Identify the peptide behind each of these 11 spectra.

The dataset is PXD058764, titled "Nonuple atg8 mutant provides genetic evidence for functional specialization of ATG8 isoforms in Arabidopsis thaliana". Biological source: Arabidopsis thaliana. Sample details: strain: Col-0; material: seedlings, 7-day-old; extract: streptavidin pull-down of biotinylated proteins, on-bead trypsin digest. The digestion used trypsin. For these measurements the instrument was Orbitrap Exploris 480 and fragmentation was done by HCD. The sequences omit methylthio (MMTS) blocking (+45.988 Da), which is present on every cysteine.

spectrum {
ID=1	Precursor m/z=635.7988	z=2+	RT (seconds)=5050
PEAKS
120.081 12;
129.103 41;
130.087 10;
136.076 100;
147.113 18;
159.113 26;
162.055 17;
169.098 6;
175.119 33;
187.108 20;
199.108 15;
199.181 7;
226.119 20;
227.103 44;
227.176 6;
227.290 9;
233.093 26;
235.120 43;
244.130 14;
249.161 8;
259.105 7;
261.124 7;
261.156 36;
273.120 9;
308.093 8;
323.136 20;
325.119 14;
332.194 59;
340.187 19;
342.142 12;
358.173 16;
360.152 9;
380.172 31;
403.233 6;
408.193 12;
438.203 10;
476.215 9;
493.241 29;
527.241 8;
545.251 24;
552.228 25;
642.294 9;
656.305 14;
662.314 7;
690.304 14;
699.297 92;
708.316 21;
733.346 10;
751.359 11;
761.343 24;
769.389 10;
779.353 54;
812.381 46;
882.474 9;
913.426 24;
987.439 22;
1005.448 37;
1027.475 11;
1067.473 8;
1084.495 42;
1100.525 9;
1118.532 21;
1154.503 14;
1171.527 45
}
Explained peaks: {"175.119": "y1", "403.233": "y3", "552.228": "y4", "699.297": "y5", "812.381": "y6", "913.426": "y7", "1027.475": "y8", "1084.495": "y9", "1171.527": "y10", "187.108": "b2", "244.130": "b3", "358.173": "b4", "273.120": "y2-NH3", "1067.473": "y9-NH3", "1154.503": "y10-NH3", "169.098": "b2-H2O", "226.119": "b3-H2O", "159.113": "a2", "259.105": "internal-SGN", "360.152": "internal-SGNT", "120.081": "Imm-F"}
Candidates, best first:
* VSGNTIFCLDR | 99%

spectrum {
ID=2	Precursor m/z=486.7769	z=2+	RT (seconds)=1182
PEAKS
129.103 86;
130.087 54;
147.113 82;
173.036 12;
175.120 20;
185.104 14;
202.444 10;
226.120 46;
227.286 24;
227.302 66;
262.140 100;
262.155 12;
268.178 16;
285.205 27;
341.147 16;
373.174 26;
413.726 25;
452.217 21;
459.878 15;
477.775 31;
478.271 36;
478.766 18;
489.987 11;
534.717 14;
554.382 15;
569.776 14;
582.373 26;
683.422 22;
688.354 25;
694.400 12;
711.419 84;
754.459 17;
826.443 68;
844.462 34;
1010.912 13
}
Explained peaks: {"147.113": "y1", "262.140": "y2", "688.354": "y6", "844.462": "y7", "285.205": "b2", "582.373": "b5", "711.419": "b6", "826.443": "b7", "413.726": "b7 2+", "129.103": "y1-H2O", "130.087": "y1-NH3", "373.174": "y3-H2O", "268.178": "b2-NH3", "554.382": "a5", "683.422": "a6", "477.775": "precursor-H2O 2+"}
Candidates, best first:
* KRPSLEDK | 99%

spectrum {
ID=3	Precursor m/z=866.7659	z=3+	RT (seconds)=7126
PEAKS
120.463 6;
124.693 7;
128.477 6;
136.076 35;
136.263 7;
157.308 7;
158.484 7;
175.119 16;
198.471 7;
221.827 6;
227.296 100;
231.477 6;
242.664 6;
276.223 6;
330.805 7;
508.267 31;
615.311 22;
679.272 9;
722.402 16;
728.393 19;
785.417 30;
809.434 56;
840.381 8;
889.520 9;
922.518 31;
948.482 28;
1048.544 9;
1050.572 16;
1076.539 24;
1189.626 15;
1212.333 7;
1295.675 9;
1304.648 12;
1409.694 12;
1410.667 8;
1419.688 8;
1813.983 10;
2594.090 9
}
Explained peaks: {"175.119": "y1", "508.267": "y3", "722.402": "y5", "809.434": "y6", "922.518": "y7", "1050.572": "y8", "615.311": "b5", "728.393": "b6", "785.417": "b7", "948.482": "b8", "1076.539": "b9", "1189.626": "b10", "1304.648": "b11", "1419.688": "b12", "1048.544": "a9", "136.076": "Imm-Y"}
Candidates, best first:
* DRLTELGYQLDDEQLSTIFWR | 99%

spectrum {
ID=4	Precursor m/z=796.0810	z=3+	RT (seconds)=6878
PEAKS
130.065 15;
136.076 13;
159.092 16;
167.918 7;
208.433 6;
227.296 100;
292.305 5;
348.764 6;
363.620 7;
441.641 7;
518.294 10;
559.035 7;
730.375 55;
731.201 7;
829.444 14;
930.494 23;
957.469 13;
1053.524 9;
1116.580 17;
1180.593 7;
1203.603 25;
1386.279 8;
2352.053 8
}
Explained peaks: {"518.294": "y4", "730.375": "y6", "829.444": "y7", "930.494": "y8", "1116.580": "y9", "1203.603": "y10", "957.469": "b10", "1053.524": "b11-NH3", "159.092": "Imm-W"}
Candidates, best first:
* QLLSGDSAGQLLSWTVPDETLR | 90%

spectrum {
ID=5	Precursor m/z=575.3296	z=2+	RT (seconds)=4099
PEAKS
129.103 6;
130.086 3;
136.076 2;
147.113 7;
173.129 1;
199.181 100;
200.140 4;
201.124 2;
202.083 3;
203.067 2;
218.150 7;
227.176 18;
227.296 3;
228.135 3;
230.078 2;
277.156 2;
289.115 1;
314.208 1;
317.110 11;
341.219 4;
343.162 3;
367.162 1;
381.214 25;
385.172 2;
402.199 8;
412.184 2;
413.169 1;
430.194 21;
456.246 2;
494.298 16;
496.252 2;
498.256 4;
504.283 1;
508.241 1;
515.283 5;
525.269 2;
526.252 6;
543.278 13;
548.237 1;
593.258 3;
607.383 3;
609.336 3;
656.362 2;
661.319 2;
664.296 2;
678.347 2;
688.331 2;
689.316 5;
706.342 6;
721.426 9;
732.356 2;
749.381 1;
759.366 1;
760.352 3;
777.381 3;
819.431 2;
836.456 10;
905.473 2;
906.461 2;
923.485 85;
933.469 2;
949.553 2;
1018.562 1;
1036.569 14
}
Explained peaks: {"147.113": "y1", "218.150": "y2", "381.214": "y3", "494.298": "y4", "607.383": "y5", "721.426": "y6", "836.456": "y7", "923.485": "y8", "1036.569": "y9", "227.176": "b2", "314.208": "b3", "543.278": "b5", "656.362": "b6", "129.103": "y1-H2O", "130.086": "y1-NH3", "200.140": "y2-H2O", "201.124": "y2-NH3", "819.431": "y7-NH3", "905.473": "y8-H2O", "906.461": "y8-NH3", "1018.562": "y9-H2O", "525.269": "b5-H2O", "526.252": "b5-NH3", "199.181": "a2", "515.283": "a5", "202.083": "internal-DN-CO", "203.067": "internal-SD", "228.135": "internal-NI", "230.078": "internal-DN", "277.156": "internal-LY", "317.110": "internal-SDN", "341.219": "internal-NIL", "343.162": "internal-DNI", "430.194": "internal-ISDN", "456.246": "internal-DNIL", "504.283": "internal-NILY", "136.076": "Imm-Y"}
Candidates, best first:
* IISDNILYAK | 99%

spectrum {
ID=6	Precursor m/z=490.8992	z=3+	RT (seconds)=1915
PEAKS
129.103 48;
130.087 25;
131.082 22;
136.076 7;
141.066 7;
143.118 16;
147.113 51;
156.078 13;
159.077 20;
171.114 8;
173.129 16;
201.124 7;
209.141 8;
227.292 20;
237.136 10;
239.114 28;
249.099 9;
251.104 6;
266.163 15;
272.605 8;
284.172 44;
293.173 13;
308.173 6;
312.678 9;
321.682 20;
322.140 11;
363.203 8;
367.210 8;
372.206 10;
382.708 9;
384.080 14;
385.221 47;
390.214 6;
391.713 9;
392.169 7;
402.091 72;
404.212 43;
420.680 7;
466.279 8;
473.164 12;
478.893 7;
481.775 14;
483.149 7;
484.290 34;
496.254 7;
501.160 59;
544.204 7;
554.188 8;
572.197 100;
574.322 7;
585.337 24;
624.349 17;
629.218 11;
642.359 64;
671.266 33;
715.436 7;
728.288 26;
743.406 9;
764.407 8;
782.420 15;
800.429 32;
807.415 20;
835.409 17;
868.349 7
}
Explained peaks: {"147.113": "y1", "284.172": "y2", "385.221": "y3", "484.290": "y4", "585.337": "y5", "293.173": "y5 2+", "642.359": "y6", "321.682": "y6 2+", "743.406": "y7", "372.206": "y7 2+", "800.429": "y8", "402.091": "b3", "501.160": "b4", "572.197": "b5", "671.266": "b6", "728.288": "b7", "129.103": "y1-H2O", "130.087": "y1-NH3", "266.163": "y2-H2O", "367.210": "y3-H2O", "466.279": "y4-H2O", "624.349": "y6-H2O", "312.678": "y6-H2O 2+", "363.203": "y7-H2O 2+", "782.420": "y8-H2O", "391.713": "y8-H2O 2+", "384.080": "b3-H2O", "483.149": "b4-H2O", "554.188": "b5-H2O", "868.349": "b9-H2O", "473.164": "a4", "544.204": "a5", "131.082": "internal-GT-CO", "141.066": "internal-GT-H2O", "143.118": "internal-VA-CO", "159.077": "internal-GT", "171.114": "internal-VA", "173.129": "internal-TV-CO", "201.124": "internal-TV", "209.141": "internal-HV-CO", "237.136": "internal-HV", "239.114": "internal-TH", "308.173": "internal-HVA"}
Candidates, best first:
* CDHVAVGTGTVTHK | 99%

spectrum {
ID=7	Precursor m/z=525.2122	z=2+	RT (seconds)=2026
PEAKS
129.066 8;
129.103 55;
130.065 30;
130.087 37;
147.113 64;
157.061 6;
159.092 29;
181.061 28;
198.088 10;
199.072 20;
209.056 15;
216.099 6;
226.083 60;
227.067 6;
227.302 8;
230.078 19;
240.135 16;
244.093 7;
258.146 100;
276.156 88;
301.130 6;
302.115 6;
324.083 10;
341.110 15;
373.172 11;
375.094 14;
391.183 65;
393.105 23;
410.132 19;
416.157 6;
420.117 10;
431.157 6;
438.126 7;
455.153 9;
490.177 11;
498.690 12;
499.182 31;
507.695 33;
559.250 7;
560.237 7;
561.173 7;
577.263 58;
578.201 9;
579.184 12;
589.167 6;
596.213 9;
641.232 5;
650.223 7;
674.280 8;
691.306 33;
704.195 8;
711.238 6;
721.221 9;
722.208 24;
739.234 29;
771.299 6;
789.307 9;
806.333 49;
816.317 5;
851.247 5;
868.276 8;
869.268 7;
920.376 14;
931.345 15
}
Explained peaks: {"147.113": "y1", "276.156": "y2", "391.183": "y3", "577.263": "y4", "691.306": "y5", "806.333": "y6", "920.376": "y7", "244.093": "b2", "129.103": "y1-H2O", "130.087": "y1-NH3", "258.146": "y2-H2O", "373.172": "y3-H2O", "559.250": "y4-H2O", "560.237": "y4-NH3", "674.280": "y5-NH3", "789.307": "y6-NH3", "226.083": "b2-H2O", "227.067": "b2-NH3", "341.110": "b3-H2O", "455.153": "b4-H2O", "641.232": "b5-H2O", "216.099": "a2", "230.078": "internal-ND", "301.130": "internal-NW", "302.115": "internal-WD", "416.157": "internal-DNW", "431.157": "internal-WDE", "159.092": "Imm-W"}
Candidates, best first:
* ENDNWDEK | 99%

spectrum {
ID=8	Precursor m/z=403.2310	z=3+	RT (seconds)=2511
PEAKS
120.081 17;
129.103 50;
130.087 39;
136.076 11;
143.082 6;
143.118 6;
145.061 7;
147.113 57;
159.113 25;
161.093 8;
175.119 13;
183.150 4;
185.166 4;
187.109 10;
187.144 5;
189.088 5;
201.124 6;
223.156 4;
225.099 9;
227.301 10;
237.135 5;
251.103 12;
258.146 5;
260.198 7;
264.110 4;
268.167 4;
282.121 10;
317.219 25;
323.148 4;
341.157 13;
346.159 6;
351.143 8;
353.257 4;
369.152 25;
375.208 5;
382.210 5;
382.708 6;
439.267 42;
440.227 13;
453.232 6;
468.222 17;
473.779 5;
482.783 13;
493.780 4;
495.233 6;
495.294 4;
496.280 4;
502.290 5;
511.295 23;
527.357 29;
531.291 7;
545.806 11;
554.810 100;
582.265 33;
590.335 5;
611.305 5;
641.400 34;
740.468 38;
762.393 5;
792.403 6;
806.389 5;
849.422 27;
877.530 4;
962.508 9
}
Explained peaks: {"147.113": "y1", "260.198": "y2", "317.219": "y3", "159.113": "y3 2+", "527.357": "y5", "641.400": "y6", "740.468": "y7", "877.530": "y8", "439.267": "y8 2+", "482.783": "y9 2+", "511.295": "y10 2+", "554.810": "y11 2+", "187.109": "b2", "468.222": "b5", "531.291": "b11 2+", "129.103": "y1-H2O", "130.087": "y1-NH3", "473.779": "y9-H2O 2+", "502.290": "y10-H2O 2+", "545.806": "y11-H2O 2+", "440.227": "a5", "145.061": "internal-SG", "225.099": "internal-SH", "237.135": "internal-HV", "264.110": "internal-GSH-H2O", "268.167": "internal-PLG", "282.121": "internal-GSH", "369.152": "internal-SGSH", "382.210": "internal-NPLG"}
Candidates, best first:
* VSGSHVNPLGIK | 99%

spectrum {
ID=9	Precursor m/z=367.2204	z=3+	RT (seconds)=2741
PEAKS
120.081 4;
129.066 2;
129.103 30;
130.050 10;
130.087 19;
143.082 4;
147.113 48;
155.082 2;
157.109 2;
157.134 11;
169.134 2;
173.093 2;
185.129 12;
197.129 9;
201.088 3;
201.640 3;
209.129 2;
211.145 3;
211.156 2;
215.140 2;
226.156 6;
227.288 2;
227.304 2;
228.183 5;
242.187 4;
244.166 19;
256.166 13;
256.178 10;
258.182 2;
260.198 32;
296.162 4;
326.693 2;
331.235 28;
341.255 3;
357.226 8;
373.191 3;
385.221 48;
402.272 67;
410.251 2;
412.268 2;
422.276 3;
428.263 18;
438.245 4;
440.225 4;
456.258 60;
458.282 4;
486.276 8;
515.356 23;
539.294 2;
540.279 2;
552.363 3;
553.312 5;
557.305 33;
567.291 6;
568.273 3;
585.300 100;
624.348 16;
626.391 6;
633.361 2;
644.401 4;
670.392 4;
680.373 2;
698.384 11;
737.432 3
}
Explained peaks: {"147.113": "y1", "260.198": "y2", "331.235": "y3", "402.272": "y4", "201.640": "y4 2+", "515.356": "y5", "258.182": "y5 2+", "644.401": "y6", "256.178": "b2", "385.221": "b3", "456.258": "b4", "585.300": "b5", "698.384": "b6", "129.103": "y1-H2O", "130.087": "y1-NH3", "242.187": "y2-H2O", "626.391": "y6-H2O", "120.081": "b2-NH3 2+", "438.245": "b4-H2O", "567.291": "b5-H2O", "568.273": "b5-NH3", "680.373": "b6-H2O", "228.183": "a2", "357.226": "a3", "428.263": "a4", "557.305": "a5", "670.392": "a6", "143.082": "internal-AA", "157.134": "internal-IA-CO", "173.093": "internal-EA-CO", "185.129": "internal-IA", "201.088": "internal-EA", "256.166": "internal-IAA"}
Candidates, best first:
* RVEAEIAALK | 99%

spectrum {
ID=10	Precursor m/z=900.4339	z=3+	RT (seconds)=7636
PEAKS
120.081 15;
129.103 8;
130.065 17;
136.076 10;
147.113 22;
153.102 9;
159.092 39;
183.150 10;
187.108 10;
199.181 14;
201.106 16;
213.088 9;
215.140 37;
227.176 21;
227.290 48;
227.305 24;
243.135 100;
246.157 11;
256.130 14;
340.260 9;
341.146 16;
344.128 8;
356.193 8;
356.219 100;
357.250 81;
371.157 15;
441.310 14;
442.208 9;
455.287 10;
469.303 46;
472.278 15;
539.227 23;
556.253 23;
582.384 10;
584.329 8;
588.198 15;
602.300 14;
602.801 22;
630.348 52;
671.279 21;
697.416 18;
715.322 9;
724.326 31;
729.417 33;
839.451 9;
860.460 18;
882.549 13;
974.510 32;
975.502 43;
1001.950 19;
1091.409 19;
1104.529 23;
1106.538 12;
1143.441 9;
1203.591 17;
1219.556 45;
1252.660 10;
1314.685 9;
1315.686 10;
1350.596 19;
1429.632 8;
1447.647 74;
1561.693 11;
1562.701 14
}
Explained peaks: {"147.113": "y1", "357.250": "y3", "472.278": "y4", "630.348": "y6", "729.417": "y7", "860.460": "y8", "1104.529": "y10", "1219.556": "y11", "1350.596": "y12", "1447.647": "y13", "724.326": "y13 2+", "1561.693": "y14", "1001.950": "y18 2+", "243.135": "b2", "356.219": "b3", "469.303": "b4", "582.384": "b5", "697.416": "b6", "1252.660": "b11", "129.103": "y1-H2O", "1429.632": "y13-H2O", "715.322": "y13-H2O 2+", "215.140": "a2", "441.310": "a4", "187.108": "internal-VS", "199.181": "internal-LL-CO", "213.088": "internal-DP", "227.176": "internal-LL", "256.130": "internal-PGT", "340.260": "internal-LLI", "344.128": "internal-PMD", "371.157": "internal-DPGT", "442.208": "internal-PGTW", "455.287": "internal-LLID", "556.253": "internal-PGTWN", "588.198": "internal-PMDED", "159.092": "Imm-W", "1562.701": "y14 isotope"}
Candidates, best first:
* IELLIDPGTWNPMDEDMVSADPIK | 99%

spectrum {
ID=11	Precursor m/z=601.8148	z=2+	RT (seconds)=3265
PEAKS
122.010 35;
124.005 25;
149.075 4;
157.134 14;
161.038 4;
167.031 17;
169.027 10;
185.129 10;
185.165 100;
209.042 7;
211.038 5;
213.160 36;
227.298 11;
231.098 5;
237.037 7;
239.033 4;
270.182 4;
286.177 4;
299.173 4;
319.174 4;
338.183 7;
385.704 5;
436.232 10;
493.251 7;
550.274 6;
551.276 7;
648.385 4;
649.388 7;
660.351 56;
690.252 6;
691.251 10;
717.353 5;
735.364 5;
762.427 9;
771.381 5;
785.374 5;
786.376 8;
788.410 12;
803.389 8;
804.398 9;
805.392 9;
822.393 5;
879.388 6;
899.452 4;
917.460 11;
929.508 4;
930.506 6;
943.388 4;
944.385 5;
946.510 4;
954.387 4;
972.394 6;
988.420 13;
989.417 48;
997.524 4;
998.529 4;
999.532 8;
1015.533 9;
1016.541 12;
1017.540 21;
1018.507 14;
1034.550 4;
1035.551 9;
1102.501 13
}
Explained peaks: {"319.174": "y3", "660.351": "y6", "788.410": "y7", "917.460": "y8", "1018.507": "y9", "185.129": "b2", "286.177": "b3", "771.381": "b7", "385.704": "y7-H2O 2+", "899.452": "y8-H2O", "157.134": "a2"}
Candidates, best first:
* ALTEQPMLSGR | 99%